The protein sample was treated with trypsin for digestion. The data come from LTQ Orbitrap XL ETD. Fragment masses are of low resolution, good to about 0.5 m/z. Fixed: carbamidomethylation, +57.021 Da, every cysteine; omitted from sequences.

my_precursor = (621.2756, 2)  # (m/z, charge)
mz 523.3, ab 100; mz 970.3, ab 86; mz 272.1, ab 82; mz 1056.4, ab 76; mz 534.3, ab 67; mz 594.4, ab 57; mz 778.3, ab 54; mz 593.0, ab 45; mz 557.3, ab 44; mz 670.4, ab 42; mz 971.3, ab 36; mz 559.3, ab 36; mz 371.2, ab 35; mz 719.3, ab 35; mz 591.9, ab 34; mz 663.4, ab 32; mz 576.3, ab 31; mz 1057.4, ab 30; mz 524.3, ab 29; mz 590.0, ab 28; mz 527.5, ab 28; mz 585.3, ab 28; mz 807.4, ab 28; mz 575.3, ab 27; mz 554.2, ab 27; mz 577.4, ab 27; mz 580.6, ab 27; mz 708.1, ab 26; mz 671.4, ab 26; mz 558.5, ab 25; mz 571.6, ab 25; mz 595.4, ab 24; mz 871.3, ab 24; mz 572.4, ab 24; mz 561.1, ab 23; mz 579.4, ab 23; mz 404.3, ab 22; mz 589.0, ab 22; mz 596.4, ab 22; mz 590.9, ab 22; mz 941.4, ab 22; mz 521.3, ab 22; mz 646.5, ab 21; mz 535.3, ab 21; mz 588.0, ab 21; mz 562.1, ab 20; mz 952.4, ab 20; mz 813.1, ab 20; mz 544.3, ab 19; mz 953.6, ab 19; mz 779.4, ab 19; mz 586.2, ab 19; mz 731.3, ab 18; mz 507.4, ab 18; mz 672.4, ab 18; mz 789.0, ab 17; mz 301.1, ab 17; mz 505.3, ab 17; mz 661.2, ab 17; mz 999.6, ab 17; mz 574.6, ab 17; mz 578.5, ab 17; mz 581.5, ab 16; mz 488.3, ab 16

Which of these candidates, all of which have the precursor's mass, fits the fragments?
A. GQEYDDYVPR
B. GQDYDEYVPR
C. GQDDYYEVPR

Which one? B, GQDYDEYVPR.

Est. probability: 99%
Peak assignments: 272.1: y2, 301.1: b3, 371.2: y3, 534.3: y4, 535.3: y4 13C, 561.1: b5-H2O, 593.0: y9^2+, 663.4: y5, 778.3: y6, 779.4: y6 13C, 871.3: b7, 941.4: y7, 952.4: b8-H2O, 970.3: b8, 971.3: b8 13C, 1056.4: y8, 1057.4: y8 13C